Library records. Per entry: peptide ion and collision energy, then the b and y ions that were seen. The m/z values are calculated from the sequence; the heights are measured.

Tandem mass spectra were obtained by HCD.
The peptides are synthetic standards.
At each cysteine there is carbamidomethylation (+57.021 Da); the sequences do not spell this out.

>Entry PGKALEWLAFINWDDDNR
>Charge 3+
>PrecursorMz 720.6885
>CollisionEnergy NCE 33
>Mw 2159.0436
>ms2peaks
[175.119:9.0] (y1);[283.176:11.0] (b3);[289.162:47.0] (y2);[354.214:9.0] (b4);
[391.713:5.0] (b7++);[404.189:16.0] (y3);[410.665:2.0] (y6++);[448.255:6.0] (b8++);
[467.298:9.0] (b5);[483.774:8.0] (b9++);[519.216:32.0] (y4);[557.308:4.0] (b10++);
[596.340:15.0] (b6);[634.243:47.0] (y5);[782.420:17.0] (b7);[820.322:52.0] (y6);
[895.504:11.0] (b8);[934.365:100.0] (y7);[966.541:30.0] (b9);[1047.449:35.0] (y8);
[1113.609:24.0] (b10);[1194.517:22.0] (y9);[1226.693:4.0] (b11);[1265.555:17.0] (y10);
[1340.736:2.0] (b12)

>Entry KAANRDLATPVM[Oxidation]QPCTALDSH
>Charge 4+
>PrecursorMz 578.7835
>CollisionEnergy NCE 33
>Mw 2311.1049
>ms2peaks
[156.077:45.0] (y1);[200.139:1.0] (b2);[243.109:37.0] (y2);[328.677:2.0] (b6++);
[346.861:3.0] (b10+++);[358.136:23.0] (y3);[385.219:1.0] (b4);[402.171:2.0] (y7++);
[420.738:8.0] (b8++);[428.896:7.0] (b12+++);[450.698:36.0] (y8++);[471.262:71.0] (b9++);
[519.788:33.0] (b10++);[542.257:20.0] (y5);[569.322:100.0] (b11++);[642.840:28.0] (b12++);
[643.305:32.0] (y6);[656.347:4.0] (b6);[706.869:14.0] (b13++);[769.432:3.0] (b7);
[803.335:11.0] (y7);[840.469:6.0] (b8);[900.388:32.0] (y8);[941.516:14.0] (b9);
[1137.637:3.0] (b11)

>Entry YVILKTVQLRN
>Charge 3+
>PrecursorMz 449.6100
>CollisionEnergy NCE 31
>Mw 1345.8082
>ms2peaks
[133.061:1.0] (y1);[263.139:43.0] (b2);[289.162:7.0] (y2);[376.223:3.0] (b3);
[402.246:14.0] (y3);[429.761:100.0] (y7++);[486.303:59.0] (y8++);[530.305:32.0] (y4);
[542.846:84.0] (y9++);[592.380:35.0] (y10++);[629.373:33.0] (y5);[718.450:1.0] (b6);
[730.421:99.0] (y6);[858.516:46.0] (y7);[971.600:12.0] (y8)

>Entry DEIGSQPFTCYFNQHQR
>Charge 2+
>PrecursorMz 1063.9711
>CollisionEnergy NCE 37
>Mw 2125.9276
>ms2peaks
[175.119:24.0] (y1);[245.077:90.0] (b2);[303.178:21.0] (y2);[358.161:11.0] (b3);
[415.182:7.0] (b4);[440.236:23.0] (y3);[568.295:13.0] (y4);[682.338:23.0] (y5);
[749.338:8.0] (y11++);[829.406:29.0] (y6);[975.442:7.0] (b9);[992.470:22.0] (y7);
[1152.500:27.0] (y8);[1253.548:40.0] (y9);[1497.669:100.0] (y11)

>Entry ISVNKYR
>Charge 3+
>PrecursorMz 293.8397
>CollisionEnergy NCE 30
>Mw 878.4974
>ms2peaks
[175.119:44.0] (y1);[201.123:2.0] (b2);[233.642:1.0] (y3++);[290.664:15.0] (y4++);
[338.182:27.0] (y2);[340.198:4.0] (y5++);[383.714:9.0] (y6++);[466.277:27.0] (y3);
[580.320:100.0] (y4);[679.389:4.0] (y5)

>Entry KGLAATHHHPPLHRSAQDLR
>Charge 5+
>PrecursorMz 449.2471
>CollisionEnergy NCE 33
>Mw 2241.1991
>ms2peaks
[175.119:21.0] (y1);[186.124:1.0] (b2);[288.203:100.0] (y2);[299.208:2.0] (b3);
[328.177:3.0] (y8+++);[370.245:5.0] (b4);[398.223:18.0] (y10+++);[403.230:3.0] (y3);
[408.727:3.0] (b8++);[423.233:3.0] (y7++);[430.574:50.0] (y11+++);[441.282:3.0] (b5);
[476.260:5.0] (y12+++);[477.257:9.0] (b9++);[491.762:20.0] (y8++);[521.947:6.0] (y13+++);
[525.783:2.0] (b10++);[531.289:3.0] (y4);[542.330:2.0] (b6);[548.305:11.0] (y9++);
[567.633:6.0] (y14+++);[596.831:63.0] (y10++);[601.315:6.0] (y15+++);[624.994:4.0] (y16+++);
[645.357:56.0] (y11++);[648.674:21.0] (y17+++);[679.389:6.0] (b7);[689.358:4.0] (y6);
[705.375:2.0] (y19+++);[713.887:16.0] (y12++);[782.416:7.0] (y13++);[816.448:8.0] (b8)

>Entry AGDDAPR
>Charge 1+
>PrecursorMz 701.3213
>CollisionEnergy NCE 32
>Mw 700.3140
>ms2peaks
[175.119:18.0] (y1);[244.093:4.0] (b3);[272.172:20.0] (y2);[343.209:100.0] (y3);
[359.120:6.0] (b4);[430.157:5.0] (b5);[458.236:57.0] (y4);[573.263:4.0] (y5)